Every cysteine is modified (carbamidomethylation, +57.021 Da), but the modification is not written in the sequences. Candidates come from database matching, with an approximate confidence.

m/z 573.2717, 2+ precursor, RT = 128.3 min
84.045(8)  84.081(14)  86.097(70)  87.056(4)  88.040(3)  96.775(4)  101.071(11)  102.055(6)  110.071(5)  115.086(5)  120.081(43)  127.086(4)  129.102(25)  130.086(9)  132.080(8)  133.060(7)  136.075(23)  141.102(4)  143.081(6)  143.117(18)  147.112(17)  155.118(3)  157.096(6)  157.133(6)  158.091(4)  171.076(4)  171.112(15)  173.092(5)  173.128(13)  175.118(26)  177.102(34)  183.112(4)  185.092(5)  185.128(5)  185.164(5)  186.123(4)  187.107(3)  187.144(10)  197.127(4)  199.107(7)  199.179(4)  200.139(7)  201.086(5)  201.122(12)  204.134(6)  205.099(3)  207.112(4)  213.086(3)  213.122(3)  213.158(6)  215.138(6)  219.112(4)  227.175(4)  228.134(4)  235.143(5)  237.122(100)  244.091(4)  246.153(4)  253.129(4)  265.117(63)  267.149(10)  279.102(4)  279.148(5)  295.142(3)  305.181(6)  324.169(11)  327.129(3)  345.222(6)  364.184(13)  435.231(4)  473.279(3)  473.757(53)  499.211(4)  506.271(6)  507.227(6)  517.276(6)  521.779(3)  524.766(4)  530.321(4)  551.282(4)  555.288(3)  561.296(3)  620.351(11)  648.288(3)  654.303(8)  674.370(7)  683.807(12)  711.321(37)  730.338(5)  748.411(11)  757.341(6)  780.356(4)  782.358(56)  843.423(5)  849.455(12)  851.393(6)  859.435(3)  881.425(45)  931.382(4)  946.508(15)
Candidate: TYVAGFSNMR [0.99]
Elemental formula: C50H76N14O15S | Calculated mass: 1144.5335 Da | Precursor error: -4.1 ppm | Bonds covered: 6 of 9 | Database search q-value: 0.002 | Cleavage: one end was not made by the enzyme
Peak identities: 175.118 = y1 | 507.227 = y4 | 654.303 = y5 | 711.321 = y6 | 782.358 = y7 | 881.425 = y8 | 265.117 = b2 | 364.184 = b3 | 158.091 = y1-NH3 | 237.122 = a2 | 228.134 = internal-VAG | 87.056 = Imm-N | 120.081 = Imm-F | 136.075 = Imm-Y

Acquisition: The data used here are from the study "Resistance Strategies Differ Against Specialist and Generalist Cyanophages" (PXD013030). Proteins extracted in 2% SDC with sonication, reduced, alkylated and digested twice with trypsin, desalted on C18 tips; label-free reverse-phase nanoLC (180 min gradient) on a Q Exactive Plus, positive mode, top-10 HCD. Protein cleavage by trypsin. MS/MS fragmentation: HCD.